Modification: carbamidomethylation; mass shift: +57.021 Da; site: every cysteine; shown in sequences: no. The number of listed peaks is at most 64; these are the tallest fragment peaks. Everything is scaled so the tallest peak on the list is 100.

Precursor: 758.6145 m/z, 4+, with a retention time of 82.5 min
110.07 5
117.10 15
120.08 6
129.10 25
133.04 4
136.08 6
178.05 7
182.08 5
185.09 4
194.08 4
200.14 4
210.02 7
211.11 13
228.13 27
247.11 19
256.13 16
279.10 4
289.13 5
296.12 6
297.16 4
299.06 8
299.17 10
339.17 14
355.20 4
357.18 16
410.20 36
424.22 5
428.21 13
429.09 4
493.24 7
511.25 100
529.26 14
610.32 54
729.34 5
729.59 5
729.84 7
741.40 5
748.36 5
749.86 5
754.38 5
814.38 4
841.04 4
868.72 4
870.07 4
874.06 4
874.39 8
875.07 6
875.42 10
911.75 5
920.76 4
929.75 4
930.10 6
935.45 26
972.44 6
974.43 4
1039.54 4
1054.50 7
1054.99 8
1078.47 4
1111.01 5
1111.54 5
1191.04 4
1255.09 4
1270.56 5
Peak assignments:
* 182.08 = y1
* 296.12 = y2
* 424.22 = y3
* 1078.47 = y18++
* 841.04 = y21+++
* 874.06 = y22+++
* 911.75 = y23+++
* 935.45 = y24+++
* 228.13 = b2
* 299.17 = b3
* 870.07 = b23+++
* 279.10 = y2-NH3
* 211.11 = b2-NH3
* 200.14 = a2
* 110.07 = immonium H
* 133.04 = immonium C(cam)
* 136.08 = immonium Y
* 874.39 = y22+++ 13C
Hits: {"VQALVEHVKEECDRLGPGMADICKNY": "fairly high"}
Modified residues: only the fixed ones
Molecular formula: C128H207N37O42S3
Calculated mass: 3030.4361 Da
Precursor mass error: -2.4 ppm
Bond coverage: 8 of 25
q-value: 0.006
Order not fixed by the main ion series: V1-Q2, E6-V8, K9-C23

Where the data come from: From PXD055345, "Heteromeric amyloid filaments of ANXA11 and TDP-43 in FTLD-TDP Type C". Species of origin: Homo sapiens. Recorded for this sample: material: prefrontal cortex, sarkosyl-insoluble filament extract; clinical group: FTLD-TDP type C; extract: sarkosyl-insoluble, chymotrypsin digest; fraction: 1. Enzyme: chymotrypsin. Precursors were fragmented using HCD; instrument: Q Exactive Plus.